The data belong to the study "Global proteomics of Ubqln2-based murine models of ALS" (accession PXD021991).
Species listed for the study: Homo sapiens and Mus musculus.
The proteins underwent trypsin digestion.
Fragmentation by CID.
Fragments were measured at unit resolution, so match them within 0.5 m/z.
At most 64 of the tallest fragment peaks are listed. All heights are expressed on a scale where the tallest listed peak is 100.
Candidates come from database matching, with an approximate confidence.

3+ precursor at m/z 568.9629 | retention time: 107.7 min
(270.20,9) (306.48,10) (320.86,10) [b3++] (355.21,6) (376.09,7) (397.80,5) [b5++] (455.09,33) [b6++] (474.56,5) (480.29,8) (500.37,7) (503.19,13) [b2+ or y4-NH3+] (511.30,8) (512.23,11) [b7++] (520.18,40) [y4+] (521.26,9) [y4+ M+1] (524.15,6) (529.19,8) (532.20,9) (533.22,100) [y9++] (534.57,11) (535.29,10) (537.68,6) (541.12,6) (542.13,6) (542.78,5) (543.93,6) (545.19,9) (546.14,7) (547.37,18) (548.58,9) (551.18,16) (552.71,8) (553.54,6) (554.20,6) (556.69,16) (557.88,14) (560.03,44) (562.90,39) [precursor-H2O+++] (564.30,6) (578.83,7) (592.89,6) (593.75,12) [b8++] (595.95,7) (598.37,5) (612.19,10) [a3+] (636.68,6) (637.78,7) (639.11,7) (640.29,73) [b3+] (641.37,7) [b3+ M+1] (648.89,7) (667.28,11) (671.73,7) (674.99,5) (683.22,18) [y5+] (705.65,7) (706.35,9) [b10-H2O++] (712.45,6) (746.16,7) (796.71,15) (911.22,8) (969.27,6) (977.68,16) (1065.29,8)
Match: [+229.1629]-C[+57.0215]LHPGDLYPFTR [0.99]
Calculated monoisotopic mass: 1703.8657 Da; Error: +0.7 ppm; Explained intensity: 47%; Bond coverage: 5 of 11; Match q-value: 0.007; Neutral mass: 1703.867 Da; Peptide ends: one end was not made by the enzyme